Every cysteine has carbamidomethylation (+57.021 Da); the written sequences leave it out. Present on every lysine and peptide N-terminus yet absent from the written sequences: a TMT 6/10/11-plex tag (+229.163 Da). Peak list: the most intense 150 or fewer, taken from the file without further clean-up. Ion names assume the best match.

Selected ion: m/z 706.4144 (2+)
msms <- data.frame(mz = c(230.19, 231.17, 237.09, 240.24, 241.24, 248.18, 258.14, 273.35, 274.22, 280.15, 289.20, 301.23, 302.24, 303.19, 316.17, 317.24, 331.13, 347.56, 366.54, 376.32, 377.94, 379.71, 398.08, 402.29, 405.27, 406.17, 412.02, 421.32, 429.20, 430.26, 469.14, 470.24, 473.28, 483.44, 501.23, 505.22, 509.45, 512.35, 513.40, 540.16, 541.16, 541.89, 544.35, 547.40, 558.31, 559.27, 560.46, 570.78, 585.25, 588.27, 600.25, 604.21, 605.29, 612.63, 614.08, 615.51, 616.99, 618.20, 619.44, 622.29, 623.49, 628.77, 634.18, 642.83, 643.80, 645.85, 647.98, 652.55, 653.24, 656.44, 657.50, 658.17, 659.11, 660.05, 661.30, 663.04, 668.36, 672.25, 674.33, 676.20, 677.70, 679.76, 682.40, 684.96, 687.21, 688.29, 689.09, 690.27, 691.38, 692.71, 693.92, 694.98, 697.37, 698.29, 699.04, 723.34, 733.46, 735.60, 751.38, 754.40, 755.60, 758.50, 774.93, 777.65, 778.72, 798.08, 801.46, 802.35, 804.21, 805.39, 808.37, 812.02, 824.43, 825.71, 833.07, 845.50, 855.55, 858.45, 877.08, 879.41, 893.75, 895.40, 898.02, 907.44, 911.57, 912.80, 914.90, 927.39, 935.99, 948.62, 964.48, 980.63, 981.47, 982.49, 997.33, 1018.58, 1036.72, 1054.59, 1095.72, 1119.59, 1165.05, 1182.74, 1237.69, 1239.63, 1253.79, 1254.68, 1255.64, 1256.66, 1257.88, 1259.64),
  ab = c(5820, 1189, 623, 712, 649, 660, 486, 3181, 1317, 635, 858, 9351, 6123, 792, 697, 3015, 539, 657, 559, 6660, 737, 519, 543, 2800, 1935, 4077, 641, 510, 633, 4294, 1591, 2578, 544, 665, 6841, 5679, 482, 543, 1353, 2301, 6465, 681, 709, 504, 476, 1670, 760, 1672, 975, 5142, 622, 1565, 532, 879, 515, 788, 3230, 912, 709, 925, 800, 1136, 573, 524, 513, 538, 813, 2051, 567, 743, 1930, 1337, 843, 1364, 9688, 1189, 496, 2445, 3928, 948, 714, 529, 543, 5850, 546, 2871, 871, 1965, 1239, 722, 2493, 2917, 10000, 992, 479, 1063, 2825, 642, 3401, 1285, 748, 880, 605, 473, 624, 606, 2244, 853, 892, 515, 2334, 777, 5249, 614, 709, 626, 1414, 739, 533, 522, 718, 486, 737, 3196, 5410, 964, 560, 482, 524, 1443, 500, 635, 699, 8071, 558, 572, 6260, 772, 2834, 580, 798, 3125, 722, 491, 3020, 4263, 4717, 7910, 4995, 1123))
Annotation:
| m/z | ion |
|---|---|
| 376.32 | y1 +K |
| 505.22 | y2 +E |
| 604.21 | y3 +V |
| 661.30 | y4 +G |
| 824.43 | y5 +Y |
| 911.57 | y6 +S |
| 982.49 | y7 +A |
| 1095.72 | y8 +L |
| 317.24 | b1 +S |
| 430.26 | b2 +L |
| 501.23 | b3 +A |
| 588.27 | b4 +S |
| 751.38 | b5 +Y |
| 808.37 | b6 +G |
| 907.44 | b7 +V |
| 964.48 | y7-H2O |
| 733.46 | b5-H2O |
| 1018.58 | b8-H2O |
| 289.20 | a1 |
| 402.29 | a2 |
| 473.28 | a3 |
| 723.34 | a5 |
| 697.37 | p-H2O(2+) |
| 605.29 | y3 M+1 |
Best candidate: SLASYGVEK
P(correct): 99%
Modified residues: only the fixed ones
Theoretical neutral mass: 1410.8124 Da
Matched intensity: 34%
Organism: Paratrimastix pyriformis
Residues the ladder does not order: none

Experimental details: The sample was sourced from Paratrimastix pyriformis. Conditions of this sample: material: cells; tmt channels: differential centrifugation subcellular fractions (LOPIT). Digestion was done with trypsin. Data were collected with CID fragmentation on Orbitrap Fusion. Fragment masses are of low resolution, good to about 0.5 m/z.